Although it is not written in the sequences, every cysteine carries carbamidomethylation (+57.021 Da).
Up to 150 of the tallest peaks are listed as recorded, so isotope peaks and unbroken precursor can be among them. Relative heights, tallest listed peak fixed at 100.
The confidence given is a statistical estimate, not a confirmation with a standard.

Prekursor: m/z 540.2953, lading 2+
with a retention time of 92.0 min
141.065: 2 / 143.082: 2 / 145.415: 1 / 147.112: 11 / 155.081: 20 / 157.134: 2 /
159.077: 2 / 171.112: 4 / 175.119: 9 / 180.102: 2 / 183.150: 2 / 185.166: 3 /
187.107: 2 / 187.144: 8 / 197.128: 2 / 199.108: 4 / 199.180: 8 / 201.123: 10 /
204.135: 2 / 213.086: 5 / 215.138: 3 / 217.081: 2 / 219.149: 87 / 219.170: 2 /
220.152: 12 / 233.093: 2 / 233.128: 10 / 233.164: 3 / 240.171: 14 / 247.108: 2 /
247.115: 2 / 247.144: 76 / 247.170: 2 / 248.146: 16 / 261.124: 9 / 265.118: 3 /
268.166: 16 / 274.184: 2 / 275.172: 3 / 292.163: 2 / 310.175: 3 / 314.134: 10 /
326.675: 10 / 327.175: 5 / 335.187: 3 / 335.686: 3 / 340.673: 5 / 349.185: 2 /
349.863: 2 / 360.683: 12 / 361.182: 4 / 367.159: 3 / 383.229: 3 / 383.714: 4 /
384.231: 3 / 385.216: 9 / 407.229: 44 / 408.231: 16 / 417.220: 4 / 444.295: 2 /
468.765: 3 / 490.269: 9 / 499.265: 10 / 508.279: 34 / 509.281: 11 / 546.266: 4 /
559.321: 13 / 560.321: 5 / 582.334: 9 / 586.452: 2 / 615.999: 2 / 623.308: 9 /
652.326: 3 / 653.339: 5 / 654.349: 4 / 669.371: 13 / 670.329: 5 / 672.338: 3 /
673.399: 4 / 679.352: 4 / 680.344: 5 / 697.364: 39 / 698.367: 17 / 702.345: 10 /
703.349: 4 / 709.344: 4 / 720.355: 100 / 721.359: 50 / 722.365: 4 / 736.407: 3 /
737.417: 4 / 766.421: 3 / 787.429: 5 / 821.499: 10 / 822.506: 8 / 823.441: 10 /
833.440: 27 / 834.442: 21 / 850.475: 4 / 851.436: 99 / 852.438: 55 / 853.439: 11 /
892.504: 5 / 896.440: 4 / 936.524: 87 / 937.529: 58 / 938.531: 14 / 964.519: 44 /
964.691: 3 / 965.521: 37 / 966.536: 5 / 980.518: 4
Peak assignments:
720.355,y6
219.149,a2
247.144,b2
721.359,y6+i
407.229,y3
508.279,y4
833.440,y7
834.442,y7+i
248.146,b2+i
408.231,y3+i
360.683,y6(2+)
220.152,a2+i
147.112,y1
509.281,y4+i
314.134,internal PDT
702.345,y6-H2O
233.128,internal PY-CO
261.124,internal PY
490.269,y4-H2O
623.308,y5
213.086,internal PD
361.182,y6(2+)+i
722.365,y6+2i
417.220,y7(2+)
171.112,internal TP-CO
980.518,y8
703.349,y6-H2O+i
199.108,internal TP
310.175,y2
292.163,y2-H2O
217.081,internal DT
Proposed sequence: VFIPDTPYK - high
Chemical formula: C53H78N10O14
Precursor mass error: +5.7 ppm
Explained intensity: 43%
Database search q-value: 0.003
Taxon: Bdellovibrio bacteriovorus

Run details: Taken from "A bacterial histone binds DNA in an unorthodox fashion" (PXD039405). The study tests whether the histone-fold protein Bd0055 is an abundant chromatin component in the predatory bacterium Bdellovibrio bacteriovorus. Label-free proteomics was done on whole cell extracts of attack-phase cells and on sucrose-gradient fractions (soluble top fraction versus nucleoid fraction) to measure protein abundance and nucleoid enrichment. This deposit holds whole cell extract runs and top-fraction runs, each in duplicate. Recorded for this sample: organism: Bdellovibrio bacteriovorus; material: cells; extract: whole cell extract; method: Q Exactive, HCD, 120 min gradient. Proteolysis: trypsin. Fragmentation | HCD.